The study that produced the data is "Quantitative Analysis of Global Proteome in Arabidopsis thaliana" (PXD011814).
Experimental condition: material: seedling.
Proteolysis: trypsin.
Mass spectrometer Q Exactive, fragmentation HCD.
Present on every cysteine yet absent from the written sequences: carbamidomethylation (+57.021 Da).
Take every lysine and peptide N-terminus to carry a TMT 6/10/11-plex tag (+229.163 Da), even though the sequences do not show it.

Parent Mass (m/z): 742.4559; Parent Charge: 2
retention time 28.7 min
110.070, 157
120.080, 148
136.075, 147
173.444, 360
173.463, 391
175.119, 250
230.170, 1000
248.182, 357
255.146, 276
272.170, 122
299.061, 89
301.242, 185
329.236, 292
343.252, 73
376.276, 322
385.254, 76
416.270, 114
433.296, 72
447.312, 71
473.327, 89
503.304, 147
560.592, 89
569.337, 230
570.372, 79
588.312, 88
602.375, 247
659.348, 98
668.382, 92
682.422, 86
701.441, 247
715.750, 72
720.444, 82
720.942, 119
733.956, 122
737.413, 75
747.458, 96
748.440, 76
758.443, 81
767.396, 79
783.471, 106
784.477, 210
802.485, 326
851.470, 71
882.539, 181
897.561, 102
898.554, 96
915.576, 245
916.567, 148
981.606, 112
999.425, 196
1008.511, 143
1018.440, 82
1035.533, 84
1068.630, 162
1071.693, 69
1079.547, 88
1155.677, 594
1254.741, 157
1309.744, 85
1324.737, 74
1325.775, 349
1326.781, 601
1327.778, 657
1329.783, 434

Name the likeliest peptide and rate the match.
VSSVVTLPSLPR (99%)

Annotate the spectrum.
175.119 y1, 230.170 tag ion, 255.146 y2-NH3, 272.170 y2, 301.242 a1, 329.236 b1, 385.254 y3, 416.270 b2, 503.304 b3, 569.337 y5, 602.375 b4, 682.422 y6, 701.441 b5, 733.956 p-NH3++, 783.471 y7, 784.477 b6-H2O, 802.485 b6, 882.539 y8, 897.561 b7-H2O, 915.576 b7, 981.606 y9, 1068.630 y10, 1155.677 y11

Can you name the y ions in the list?
y1, y2, y3, y5, y6, y7, y8, y9, y10 and y11.

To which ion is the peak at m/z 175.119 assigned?
m/z 175.119 represents y1, namely the last residue (R), charge 1+.

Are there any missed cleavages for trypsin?
Zero missed sites.